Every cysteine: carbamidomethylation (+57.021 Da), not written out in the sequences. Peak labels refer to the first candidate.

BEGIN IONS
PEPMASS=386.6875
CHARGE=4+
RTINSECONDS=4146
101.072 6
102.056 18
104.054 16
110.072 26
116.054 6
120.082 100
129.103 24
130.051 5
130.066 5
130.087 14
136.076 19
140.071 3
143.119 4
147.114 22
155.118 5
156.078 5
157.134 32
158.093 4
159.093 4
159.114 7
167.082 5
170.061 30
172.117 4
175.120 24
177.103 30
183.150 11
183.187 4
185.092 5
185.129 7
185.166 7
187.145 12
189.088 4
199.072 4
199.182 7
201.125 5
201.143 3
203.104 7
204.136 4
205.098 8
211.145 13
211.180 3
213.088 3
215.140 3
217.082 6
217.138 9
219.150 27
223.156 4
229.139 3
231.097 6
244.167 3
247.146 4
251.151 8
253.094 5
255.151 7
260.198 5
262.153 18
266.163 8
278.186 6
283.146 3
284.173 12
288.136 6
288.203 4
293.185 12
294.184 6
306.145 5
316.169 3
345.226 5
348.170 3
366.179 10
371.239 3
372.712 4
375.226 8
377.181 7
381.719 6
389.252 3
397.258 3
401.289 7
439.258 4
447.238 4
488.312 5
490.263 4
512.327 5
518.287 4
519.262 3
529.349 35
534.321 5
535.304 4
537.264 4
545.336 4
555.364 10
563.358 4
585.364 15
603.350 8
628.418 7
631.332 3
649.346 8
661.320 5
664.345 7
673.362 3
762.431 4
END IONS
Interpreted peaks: 147.114 (y1); 284.173 (y2); 397.258 (y3); 534.321 (y4); 649.346 (y5); 762.431 (y6); 381.719 (y6(2+)); 447.238 (y7(2+)); 205.098 (b2); 306.145 (b3); 129.103 (y1-H2O); 130.087 (y1-NH3); 266.163 (y2-H2O); 631.332 (y5-H2O); 316.169 (y5-H2O(2+)); 372.712 (y6-H2O(2+)); 661.320 (y11-H2O(2+)); 288.136 (b3-H2O); 177.103 (a2); 366.179 (int LDH); 102.056 (imm(E)); 104.054 (imm(M)); 110.072 (imm(H)); 120.082 (imm(F))
First choice: GFTESEMLDHLHK, probability 0.99
Calculated monoisotopic mass: 1542.7137 Da
Precursor mass error: +4.7 ppm
Share of listed intensity explained: 38%
Cleavages seen: 9 of 12
Order not shown by the fragments: G1-F2, E4-E6

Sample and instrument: The sample was taken from Candida albicans. Sample conditions: material: isolated mitochondria; extract: FASP trypsin digest. Cleavage enzyme: trypsin. Fragmentation by HCD; spectra measured on LTQ Orbitrap Elite.